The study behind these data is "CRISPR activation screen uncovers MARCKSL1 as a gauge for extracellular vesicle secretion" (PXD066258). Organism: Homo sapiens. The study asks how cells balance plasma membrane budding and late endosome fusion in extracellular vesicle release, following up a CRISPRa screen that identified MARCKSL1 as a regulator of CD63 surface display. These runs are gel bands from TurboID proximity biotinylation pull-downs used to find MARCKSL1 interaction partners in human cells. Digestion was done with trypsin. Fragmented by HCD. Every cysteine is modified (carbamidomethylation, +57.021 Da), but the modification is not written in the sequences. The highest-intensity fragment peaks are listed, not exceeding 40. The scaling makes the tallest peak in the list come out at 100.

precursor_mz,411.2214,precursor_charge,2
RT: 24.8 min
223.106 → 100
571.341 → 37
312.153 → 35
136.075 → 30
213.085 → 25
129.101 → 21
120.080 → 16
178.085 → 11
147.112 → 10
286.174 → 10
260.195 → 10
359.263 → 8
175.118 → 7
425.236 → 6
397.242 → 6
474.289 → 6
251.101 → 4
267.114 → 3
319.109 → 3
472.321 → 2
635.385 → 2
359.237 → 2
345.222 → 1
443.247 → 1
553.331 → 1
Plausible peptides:
- YSPDVLK, 99%
Mass error: -5.9 ppm; Bond coverage: 5 of 6; Protein: Proteasome adapter and scaffold protein ECM29 (ECPAS, Q5VYK3); Residues: 1469-1475; Species: Homo sapiens; Observed mass: 820.428 Da
Marked peaks:
129.10 y1-H2O
136.08 imm(Y)
147.11 y1
213.09 internal PD
223.11 a2
251.10 b2
260.20 y2
286.17 y5(2+)
312.15 internal PDV
359.26 y3
425.24 internal PDVL
474.29 y4
553.33 y5-H2O
571.34 y5